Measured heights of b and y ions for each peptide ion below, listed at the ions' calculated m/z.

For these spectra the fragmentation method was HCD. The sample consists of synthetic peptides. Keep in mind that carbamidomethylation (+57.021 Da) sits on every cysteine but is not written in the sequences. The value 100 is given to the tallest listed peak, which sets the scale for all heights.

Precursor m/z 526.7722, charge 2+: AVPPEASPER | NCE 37
171.113 [4] (b2), 175.119 [9] (y1), 393.193 [77] (y7 2+), 401.214 [7] (y3), 441.719 [100] (y8 2+),
488.246 [8] (y4), 559.283 [30] (y5), 688.326 [24] (y6), 785.379 [70] (y7), 882.432 [17] (y8)

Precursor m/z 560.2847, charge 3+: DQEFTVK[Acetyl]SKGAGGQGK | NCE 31
147.113 [3] (y1), 204.134 [8] (y2), 244.093 [46] (b2), 351.698 [1] (y8 2+), 373.135 [17] (b3),
389.214 [2] (y4), 395.214 [5] (y9 2+), 446.236 [8] (y5), 480.267 [40] (y10 2+), 517.273 [2] (y6),
529.801 [37] (y11 2+), 574.294 [24] (y7), 580.325 [68] (y12 2+), 653.859 [92] (y13 2+), 702.389 [7] (y8),
718.381 [100] (y14 2+), 789.421 [25] (y9), 959.527 [18] (y10), 1058.595 [5] (y11)

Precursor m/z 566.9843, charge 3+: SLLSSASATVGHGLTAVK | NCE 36
147.113 [24] (y1), 201.123 [100] (b2), 246.181 [13] (y2), 314.207 [9] (b3), 317.218 [7] (y3),
363.219 [6] (y7 2+), 391.730 [6] (y8 2+), 401.239 [1] (b4), 418.266 [11] (y4), 441.264 [4] (y9 2+),
491.788 [9] (y10 2+), 527.306 [8] (y11 2+), 531.350 [5] (y5), 570.822 [14] (y12 2+), 588.372 [25] (y6),
606.341 [8] (y13 2+), 641.344 [2] (b14 2+), 649.857 [10] (y14 2+), 693.373 [15] (y15 2+), 725.430 [18] (y7),
749.915 [4] (y16 2+), 782.452 [58] (y8), 881.520 [24] (y9), 982.568 [31] (y10), 1053.605 [15] (y11),
1140.637 [18] (y12), 1211.674 [5] (y13), 1298.706 [2] (y14)

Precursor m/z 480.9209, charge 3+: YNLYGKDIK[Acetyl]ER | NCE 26
175.119 [5] (y1), 237.637 [1] (y3 2+), 278.114 [44] (b2), 294.179 [1] (y4 2+), 304.162 [7] (y2),
391.198 [8] (b3), 415.740 [8] (y6 2+), 444.251 [64] (y7 2+), 474.267 [20] (y3), 525.783 [89] (y8 2+),
582.325 [100] (y9 2+), 587.351 [12] (y4), 639.346 [61] (y10 2+), 702.378 [28] (y5), 830.473 [3] (y6),
854.404 [1] (b7), 887.495 [21] (y7), 1050.558 [6] (y8)

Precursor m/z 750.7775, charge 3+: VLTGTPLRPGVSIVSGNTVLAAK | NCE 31
147.113 [24] (y1), 213.160 [55] (b2), 218.150 [18] (y2), 289.187 [19] (y3), 314.207 [10] (b3),
402.271 [25] (y4), 472.277 [5] (b5), 501.340 [5] (y5), 602.387 [4] (y6), 716.430 [6] (y7),
773.452 [22] (y8), 860.484 [47] (y9), 890.028 [81] (y18 2+), 940.552 [9] (y19 2+), 959.552 [27] (y10),
969.063 [36] (y20 2+), 1019.586 [100] (y21 2+), 1076.128 [6] (y22 2+), 1178.689 [12] (b12), 1291.773 [7] (b13)

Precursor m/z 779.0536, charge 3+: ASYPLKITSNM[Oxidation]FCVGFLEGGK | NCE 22
131.081 [3] (y3 2+), 147.113 [3] (y1), 159.076 [6] (b2), 204.134 [2] (y2), 261.156 [22] (y3),
322.140 [6] (b3), 390.198 [17] (y4), 403.724 [2] (y8 2+), 419.193 [2] (b4), 483.739 [9] (y9 2+),
503.282 [14] (y5), 532.277 [3] (b5), 538.293 [9] (b10 2+), 557.273 [12] (y10 2+), 611.810 [56] (b11 2+),
630.791 [11] (y11 2+), 650.351 [13] (y6), 660.372 [4] (b6), 685.345 [12] (b12 2+), 687.813 [7] (y12 2+),
707.372 [100] (y7), 731.329 [5] (y13 2+), 765.360 [13] (b13 2+), 781.853 [4] (y14 2+), 806.441 [54] (y8),
814.894 [5] (b14 2+), 838.395 [3] (y15 2+), 843.405 [4] (b15 2+), 874.503 [10] (b8), 902.442 [9] (y16 2+),
916.939 [2] (b16 2+), 958.984 [5] (y17 2+), 961.535 [4] (b9), 966.471 [55] (y9), 973.481 [2] (b17 2+),
1007.510 [96] (y18 2+), 1038.002 [3] (b18 2+), 1075.578 [10] (b10), 1089.042 [9] (y19 2+), 1113.540 [34] (y10),
1132.558 [1] (y20 2+), 1222.614 [9] (b11), 1260.575 [2] (y11), 1369.682 [6] (b12), 1461.650 [2] (y13),
1675.782 [1] (y15)

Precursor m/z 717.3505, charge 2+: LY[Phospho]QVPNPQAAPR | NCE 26
272.172 [5] (y2), 343.209 [4] (y3), 357.121 [11] (b2), 414.246 [2] (y4), 425.730 [2] (y8 2+),
485.180 [49] (b3), 584.248 [25] (b4), 639.357 [9] (y6), 753.400 [3] (y7), 795.344 [1] (b6),
850.453 [100] (y8), 949.521 [9] (y9), 1077.580 [6] (y10), 1091.492 [1] (b9), 1162.529 [1] (b10)

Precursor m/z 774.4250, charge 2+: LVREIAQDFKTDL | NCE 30
213.160 [3] (b2), 247.129 [14] (y2), 348.177 [6] (y3), 369.261 [5] (b3), 463.259 [13] (b8 2+),
476.271 [18] (y4), 498.303 [6] (b4), 590.298 [2] (y10 2+), 600.840 [8] (b10 2+), 611.388 [14] (b5),
651.364 [62] (b11 2+), 668.349 [3] (y11 2+), 682.425 [17] (b6), 708.878 [73] (b12 2+), 717.883 [26] (y12 2+),
738.367 [5] (y6), 810.483 [22] (b7), 925.510 [100] (b8), 937.463 [3] (y8), 1072.579 [63] (b9),
1200.674 [24] (b10), 1335.690 [2] (y11)